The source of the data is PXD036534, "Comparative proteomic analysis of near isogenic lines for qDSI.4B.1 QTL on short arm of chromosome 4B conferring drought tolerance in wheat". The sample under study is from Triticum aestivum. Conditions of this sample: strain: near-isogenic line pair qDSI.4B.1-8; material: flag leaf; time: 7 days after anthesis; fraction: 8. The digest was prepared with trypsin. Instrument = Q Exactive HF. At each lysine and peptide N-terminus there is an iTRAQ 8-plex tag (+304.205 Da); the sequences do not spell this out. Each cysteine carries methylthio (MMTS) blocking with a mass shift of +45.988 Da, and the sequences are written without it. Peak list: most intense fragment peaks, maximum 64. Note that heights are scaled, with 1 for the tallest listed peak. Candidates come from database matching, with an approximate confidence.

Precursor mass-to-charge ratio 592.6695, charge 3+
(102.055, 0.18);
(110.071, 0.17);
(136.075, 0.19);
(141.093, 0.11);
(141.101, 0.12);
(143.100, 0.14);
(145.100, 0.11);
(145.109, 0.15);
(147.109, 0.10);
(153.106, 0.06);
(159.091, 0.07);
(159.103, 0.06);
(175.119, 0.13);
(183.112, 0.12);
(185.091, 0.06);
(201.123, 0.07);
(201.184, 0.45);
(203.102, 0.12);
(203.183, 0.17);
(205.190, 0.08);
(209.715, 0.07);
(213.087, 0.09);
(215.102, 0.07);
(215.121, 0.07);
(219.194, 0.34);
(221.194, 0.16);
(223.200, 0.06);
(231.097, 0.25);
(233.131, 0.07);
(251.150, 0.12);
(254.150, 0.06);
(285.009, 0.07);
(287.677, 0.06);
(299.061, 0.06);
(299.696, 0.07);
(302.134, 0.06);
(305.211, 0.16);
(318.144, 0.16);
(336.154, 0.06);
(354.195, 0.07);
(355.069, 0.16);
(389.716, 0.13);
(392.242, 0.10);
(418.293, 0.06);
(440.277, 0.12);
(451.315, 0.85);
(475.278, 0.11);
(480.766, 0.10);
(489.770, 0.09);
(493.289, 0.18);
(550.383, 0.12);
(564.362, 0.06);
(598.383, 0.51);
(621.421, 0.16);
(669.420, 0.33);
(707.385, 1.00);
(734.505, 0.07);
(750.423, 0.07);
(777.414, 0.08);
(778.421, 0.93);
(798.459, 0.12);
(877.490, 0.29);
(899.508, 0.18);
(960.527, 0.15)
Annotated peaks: 451.32 y1 +K, 598.38 y2 +F, 299.70 y2 2+, 669.42 y3 +A, 798.46 y4 +E, 899.51 y5 +T, 392.24 b1 +S, 493.29 b2 +T, 707.39 b4 +VD, 778.42 b5 +A, 877.49 b6 +V, 475.28 b2-H2O, 960.53 b7-H2O, 564.36 a3, 750.42 a5, 183.11 internal TV-H2O, 201.12 internal TV, 203.10 internal TE-CO, 213.09 internal TE-H2O, 215.10 internal VD, 231.10 internal TE, 302.13 internal TEA, 102.06 immonium E, 305.21 tag ion
Leading candidate: STVDAVTEAFK 99%
Modifications: only the fixed ones | Chemical formula: C65[13C]14H130N18[15N]2O25 | Intensity explained: 57% | Order not fixed by the main ion series: V3-D4